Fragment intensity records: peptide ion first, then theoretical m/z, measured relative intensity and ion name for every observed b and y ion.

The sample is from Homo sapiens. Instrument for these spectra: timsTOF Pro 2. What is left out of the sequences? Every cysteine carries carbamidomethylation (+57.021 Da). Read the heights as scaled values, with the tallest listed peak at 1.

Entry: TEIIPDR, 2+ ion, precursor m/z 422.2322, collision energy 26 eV
• 231.098	0.36 "b2"
• 344.182	0.47 "b3"
• 387.199	0.47 "y3"
• 500.283	1.00 "y4"
• 613.367	0.88 "y5"
• 742.409	0.27 "y6"

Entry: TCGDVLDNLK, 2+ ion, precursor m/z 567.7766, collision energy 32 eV
• 260.197	1.00 "y2"
• 262.086	0.94 "b2"
• 374.240	0.46 "y3"
• 434.134	0.82 "b4"
• 489.267	0.48 "y4"
• 602.351	0.86 "y5"
• 701.419	0.78 "y6"
• 816.446	0.50 "y7"
• 873.468	0.40 "y8"

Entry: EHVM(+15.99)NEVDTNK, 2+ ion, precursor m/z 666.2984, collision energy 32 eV
• 477.230	1.00 "y4"
• 513.213	0.55 "b4"
• 576.299	0.98 "y5"
• 756.298	0.87 "b6"
• 855.367	0.21 "b7"
• 966.420	0.47 "y8"

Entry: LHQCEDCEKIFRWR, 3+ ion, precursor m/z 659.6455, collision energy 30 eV
• 251.150	1.00 "b2"
• 361.198	0.38 "y2"
• 379.209	0.50 "b3"
• 657.284	0.98 "b10 2+"
• 719.848	0.38 "y10 2+"
• 799.864	0.80 "y11 2+"
• 863.893	0.92 "y12 2+"
• 901.909	0.25 "b13 2+"
• 932.422	0.19 "y13 2+"

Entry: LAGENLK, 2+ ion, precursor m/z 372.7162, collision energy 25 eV
• 242.150	0.41 "b3"
• 260.197	0.16 "y2"
• 374.240	0.77 "y3"
• 485.235	0.31 "b5"
• 503.282	1.00 "y4"
• 631.341	0.87 "y6"

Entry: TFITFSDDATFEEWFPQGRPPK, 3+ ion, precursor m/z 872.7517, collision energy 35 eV
• 249.123	1.00 "b2"
• 362.207	1.00 "b3"
• 463.255	0.37 "b4"
• 610.324	0.18 "b5"
• 779.452	0.18 "y7"
• 812.383	0.17 "b7"
• 845.423	0.45 "y14 2+"
• 902.936	0.82 "y15 2+"
• 926.521	0.18 "y8"
• 927.409	0.17 "b8"
• 960.450	0.63 "y16 2+"
• 1003.966	0.18 "y17 2+"
• 1077.500	0.57 "y18 2+"
• 1099.494	0.18 "b10"
• 1128.024	0.67 "y19 2+"
• 1184.566	0.80 "y20 2+"
• 1241.643	0.72 "y10"

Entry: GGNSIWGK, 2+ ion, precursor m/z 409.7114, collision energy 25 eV
• 204.134	0.16 "y2"
• 316.125	0.49 "b4"
• 390.214	1.00 "y3"
• 429.209	0.09 "b5"
• 503.298	0.64 "y4"
• 590.330	0.43 "y5"
• 615.289	0.15 "b6"
• 704.373	0.30 "y6"

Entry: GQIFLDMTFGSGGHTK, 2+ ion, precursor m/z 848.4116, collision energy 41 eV
• 248.160	0.51 "y2"
• 299.171	0.67 "b3"
• 442.241	0.26 "y4"
• 446.240	0.52 "b4"
• 499.262	0.11 "y5"
• 559.324	0.48 "b5"
• 586.294	0.49 "y6"
• 643.316	0.40 "y7"
• 674.351	0.52 "b6"
• 790.384	0.67 "y8"
• 805.391	0.11 "b7"
• 891.432	1.00 "y9"
• 906.439	0.31 "b8"
• 1022.472	0.28 "y10"
• 1137.499	0.34 "y11"
• 1250.583	0.13 "y12"

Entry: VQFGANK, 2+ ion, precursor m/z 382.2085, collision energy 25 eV
• 228.134	0.22 "b2"
• 261.156	0.05 "y2"
• 332.193	0.11 "y3"
• 389.214	0.43 "y4"
• 536.283	1.00 "y5"
• 664.341	0.27 "y6"

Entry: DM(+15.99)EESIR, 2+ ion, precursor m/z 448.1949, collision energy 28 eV
• 288.203	0.04 "y2"
• 375.235	0.58 "y3"
• 392.112	0.09 "b3"
• 504.278	0.63 "y4"
• 633.320	1.00 "y5"